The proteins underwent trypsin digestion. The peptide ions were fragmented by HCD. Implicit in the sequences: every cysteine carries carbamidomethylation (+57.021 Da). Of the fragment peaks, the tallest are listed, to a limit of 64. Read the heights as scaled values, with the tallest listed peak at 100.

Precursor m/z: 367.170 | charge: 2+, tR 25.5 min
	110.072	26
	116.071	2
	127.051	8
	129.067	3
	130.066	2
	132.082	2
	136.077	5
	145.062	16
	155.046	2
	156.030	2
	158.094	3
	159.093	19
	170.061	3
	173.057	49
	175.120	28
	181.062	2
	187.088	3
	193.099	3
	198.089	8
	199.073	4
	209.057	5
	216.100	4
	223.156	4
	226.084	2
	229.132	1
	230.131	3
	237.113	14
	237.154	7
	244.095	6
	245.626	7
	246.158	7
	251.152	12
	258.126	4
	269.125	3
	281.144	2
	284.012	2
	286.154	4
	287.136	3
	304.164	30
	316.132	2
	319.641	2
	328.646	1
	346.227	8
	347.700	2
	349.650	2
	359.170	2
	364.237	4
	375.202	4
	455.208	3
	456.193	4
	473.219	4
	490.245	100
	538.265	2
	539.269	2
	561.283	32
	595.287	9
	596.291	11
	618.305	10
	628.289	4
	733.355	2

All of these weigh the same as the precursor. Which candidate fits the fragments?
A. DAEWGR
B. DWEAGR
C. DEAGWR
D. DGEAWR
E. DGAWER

Choice E (DGAWER).

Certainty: 99%
Annotated peaks:
- 129.067: int GA
- 145.062: a2
- 155.046: b2-H2O
- 158.094: y1-NH3
- 159.093: imm W
- 173.057: b2
- 175.120: y1
- 216.100: a3
- 226.084: b3-H2O
- 230.131: int AW-CO
- 244.095: b3
- 258.126: int AW
- 281.144: y4(2+)
- 286.154: y2-H2O
- 287.136: y2-NH3
- 304.164: y2
- 316.132: int WE
- 473.219: y3-NH3
- 490.245: y3
- 561.283: y4
- 618.305: y5
Likely interfering peptide: HLLHGYEAR, 3+, precursor 365.86. Ions: y2 246.158, b2 251.152, b3 364.237, y3 375.202, y4 538.265, y5 595.287